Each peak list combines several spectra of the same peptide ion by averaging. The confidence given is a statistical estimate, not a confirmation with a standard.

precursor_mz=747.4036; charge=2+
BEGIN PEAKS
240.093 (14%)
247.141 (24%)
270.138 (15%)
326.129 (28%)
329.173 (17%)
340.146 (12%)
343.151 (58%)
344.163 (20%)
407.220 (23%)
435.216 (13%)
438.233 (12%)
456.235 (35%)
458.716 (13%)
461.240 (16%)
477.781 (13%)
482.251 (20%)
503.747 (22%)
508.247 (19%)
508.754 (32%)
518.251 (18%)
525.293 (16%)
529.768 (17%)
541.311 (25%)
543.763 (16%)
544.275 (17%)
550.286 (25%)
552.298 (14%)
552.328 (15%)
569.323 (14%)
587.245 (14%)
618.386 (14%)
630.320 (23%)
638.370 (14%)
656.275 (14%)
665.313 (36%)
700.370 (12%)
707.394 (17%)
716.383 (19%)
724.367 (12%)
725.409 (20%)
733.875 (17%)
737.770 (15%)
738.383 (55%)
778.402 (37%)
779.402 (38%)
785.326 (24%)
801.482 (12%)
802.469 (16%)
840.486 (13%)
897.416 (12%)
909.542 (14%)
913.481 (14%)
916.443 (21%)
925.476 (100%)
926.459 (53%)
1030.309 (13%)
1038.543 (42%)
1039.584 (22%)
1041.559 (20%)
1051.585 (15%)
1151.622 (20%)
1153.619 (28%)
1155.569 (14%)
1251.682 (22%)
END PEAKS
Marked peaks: 925.476: y7, 343.151: b3, 738.383: precursor-18(2+), 1038.543: y8, 778.402: y6, 665.313: y5, 456.235: b4, 326.129: b3-17, 550.286: y4, 1151.622: y9, 716.383: b6, 569.323: b5, 552.298: b5-17, 1155.569: b10-17, 438.233: b4-18
Best match: QDVLLFIDN[Deamidated]IFR
ID confidence: 0.99
Modified residues: deamidation on N9; Formula: C70H108N16O20; Calculated mass: 1492.7926 Da; Share of listed intensity explained: 36%; Protein match: ATP synthase subunit beta, chloroplastic (atpB, P00827); Protein positions: 266-277; Residues whose order the peaks leave open: Q1-V3, N9-R12

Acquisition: Sample origin: Zea mays. Fragmentation: CID.